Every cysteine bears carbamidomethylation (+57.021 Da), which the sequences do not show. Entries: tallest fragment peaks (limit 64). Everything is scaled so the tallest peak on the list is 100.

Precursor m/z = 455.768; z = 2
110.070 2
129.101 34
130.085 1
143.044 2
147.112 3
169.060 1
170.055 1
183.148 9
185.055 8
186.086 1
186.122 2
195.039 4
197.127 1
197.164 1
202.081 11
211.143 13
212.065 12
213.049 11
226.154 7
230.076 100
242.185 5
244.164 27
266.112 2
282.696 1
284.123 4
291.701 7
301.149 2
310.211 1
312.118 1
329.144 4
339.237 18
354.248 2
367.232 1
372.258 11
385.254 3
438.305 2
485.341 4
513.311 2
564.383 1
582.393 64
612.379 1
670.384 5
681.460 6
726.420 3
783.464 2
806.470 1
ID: DNVPLKPK, very strong
PTMs: none; Cleavages seen: 6 of 7; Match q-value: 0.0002; Protein's organism: Flavobacterium johnsoniae; Neutral mass: 909.521 Da; Residues the ladder does not order: D1-N2
Ions assigned: b2 at 230.076, y5 at 582.393, y1-H2O at 129.101, y2 at 244.164, int PLK at 339.237, int PL at 211.143, b2-H2O at 212.065, b2-NH3 at 213.049, a2 at 202.081, y3 at 372.258, int PL-CO at 183.148, y2-H2O at 226.154, y5++ at 291.701, y6 at 681.460, int LK at 242.185, b3 at 329.144, y4 at 485.341, y1 at 147.112, a3 at 301.149, int VPLK at 438.305, y3-H2O at 354.248, y1-NH3 at 130.085, int VPL at 310.211, int VP at 197.127, b3-NH3 at 312.118
Probable second peptide in the scan: GQNVQPIR, charge 2, m/z 456.25; its peaks: b2 at 186.086, y3 at 385.254, y4 at 513.311, y5 at 612.379, y6 at 726.420

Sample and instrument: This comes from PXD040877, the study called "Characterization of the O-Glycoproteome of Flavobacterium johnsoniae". Species: Flavobacterium johnsoniae UW101. Recorded for this sample: strain: UW101; material: soluble fraction; extract: SDS-PAGE gel bands, trypsin digest. Protease used: trypsin. Spectrometer: Orbitrap Fusion Lumos.